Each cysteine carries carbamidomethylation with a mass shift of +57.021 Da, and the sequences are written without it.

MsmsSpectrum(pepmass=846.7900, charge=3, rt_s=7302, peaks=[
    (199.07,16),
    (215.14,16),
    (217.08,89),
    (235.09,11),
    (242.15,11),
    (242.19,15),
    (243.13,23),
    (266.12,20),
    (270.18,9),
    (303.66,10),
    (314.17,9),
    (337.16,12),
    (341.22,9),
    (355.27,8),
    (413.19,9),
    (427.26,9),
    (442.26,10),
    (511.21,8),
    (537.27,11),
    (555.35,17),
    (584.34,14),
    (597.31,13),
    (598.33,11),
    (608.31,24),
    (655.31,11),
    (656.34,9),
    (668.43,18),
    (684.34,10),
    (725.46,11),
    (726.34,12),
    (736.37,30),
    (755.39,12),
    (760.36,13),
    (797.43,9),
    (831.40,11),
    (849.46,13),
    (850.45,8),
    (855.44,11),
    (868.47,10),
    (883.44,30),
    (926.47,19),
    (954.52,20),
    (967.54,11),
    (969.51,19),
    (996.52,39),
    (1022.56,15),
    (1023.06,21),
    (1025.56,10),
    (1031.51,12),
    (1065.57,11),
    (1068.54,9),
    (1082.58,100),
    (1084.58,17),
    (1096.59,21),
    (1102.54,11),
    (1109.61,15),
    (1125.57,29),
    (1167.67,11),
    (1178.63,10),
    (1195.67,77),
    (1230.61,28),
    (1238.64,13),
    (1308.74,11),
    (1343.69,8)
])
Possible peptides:
1. IKIAELGNDAGIIGAASLAHQFLES [confident]
Molecular formula: C113H184N30O36 | Calculated monoisotopic mass: 2537.3490 Da | Precursor mass error: -0.3 ppm | Backbone bonds with an ion: 17 of 24 | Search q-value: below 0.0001 | Species: Streptococcus mutans | Precursor neutral mass: 2537.348 Da
Labelled peaks:
235.09,y2
760.36,y6
831.40,y7
1031.51,y9
1102.54,y10
1230.61,y12
1343.69,y13
850.45,y17^2+
242.19,b2
355.27,b3
555.35,b5
668.43,b6
725.46,b7
954.52,b9
1025.56,b10
1082.58,b11
1195.67,b12
598.33,b12^2+
1308.74,b13
1022.56,b21^2+
217.08,y2-H2O
926.47,y8-H2O
1065.57,b11-NH3
1178.63,b12-NH3
1167.67,a12
215.14,int. EL-CO
242.15,int. AGI
243.13,int. EL
266.12,int. HQ
314.17,int. IAE
337.16,int. AHQ
341.22,int. GIIG
413.19,int. HQF
427.26,int. IAEL
442.26,int. KIAE
1023.06,b21^2+ 13C

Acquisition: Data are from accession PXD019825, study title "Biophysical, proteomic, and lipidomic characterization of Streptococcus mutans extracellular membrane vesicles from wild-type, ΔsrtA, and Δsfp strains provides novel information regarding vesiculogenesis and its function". Species sampled: Streptococcus mutans serotype C. Protease: trypsin. MS used: Q Exactive HF.